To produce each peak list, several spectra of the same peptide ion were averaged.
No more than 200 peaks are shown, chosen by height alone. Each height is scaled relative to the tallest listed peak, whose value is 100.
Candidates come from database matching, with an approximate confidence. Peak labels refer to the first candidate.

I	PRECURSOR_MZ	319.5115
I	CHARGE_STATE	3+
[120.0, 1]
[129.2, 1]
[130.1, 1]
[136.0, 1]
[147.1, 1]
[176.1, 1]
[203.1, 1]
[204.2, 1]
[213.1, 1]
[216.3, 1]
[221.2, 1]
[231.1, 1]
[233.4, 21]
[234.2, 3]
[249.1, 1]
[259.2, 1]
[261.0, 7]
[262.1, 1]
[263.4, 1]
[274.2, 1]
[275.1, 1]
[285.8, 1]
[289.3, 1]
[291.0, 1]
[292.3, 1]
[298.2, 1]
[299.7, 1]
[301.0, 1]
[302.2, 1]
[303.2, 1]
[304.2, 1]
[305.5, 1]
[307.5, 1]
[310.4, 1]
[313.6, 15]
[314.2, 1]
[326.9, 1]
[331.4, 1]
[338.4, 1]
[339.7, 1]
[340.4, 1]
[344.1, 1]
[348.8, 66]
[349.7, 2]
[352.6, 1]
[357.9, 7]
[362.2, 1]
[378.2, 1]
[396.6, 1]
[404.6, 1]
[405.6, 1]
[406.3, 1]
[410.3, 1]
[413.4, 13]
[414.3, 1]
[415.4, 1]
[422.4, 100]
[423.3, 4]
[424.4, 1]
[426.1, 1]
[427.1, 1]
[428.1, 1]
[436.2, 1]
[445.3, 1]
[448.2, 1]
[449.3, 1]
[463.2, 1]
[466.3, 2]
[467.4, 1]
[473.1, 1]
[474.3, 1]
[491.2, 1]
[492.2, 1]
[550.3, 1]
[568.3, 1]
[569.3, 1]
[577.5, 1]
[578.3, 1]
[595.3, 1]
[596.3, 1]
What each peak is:
b2+ 261.0
precursor-H2O+++ 313.6
y5++ 348.8
y6-H2O++ 413.4
y6++ 422.4
y3+ 466.3
y3+ isotope 467.4
Peptide call: IFTEYRK
Probability correct: 99%
Next best: none found
Elemental formula: C45H69N11O12
Calculated monoisotopic mass: 955.5127 Da
Share of listed intensity explained: 75%
Bond coverage: 3 of 6
Source protein: Formate acetyltransferase 1 (pflB, P09373)
Protein positions: 137-143
Residues the ladder does not order: T3-E4, Y5-K7

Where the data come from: Sample from Escherichia coli. The peptide ions were fragmented by CID. Low-resolution MS/MS; allow 0.5 m/z on fragment masses.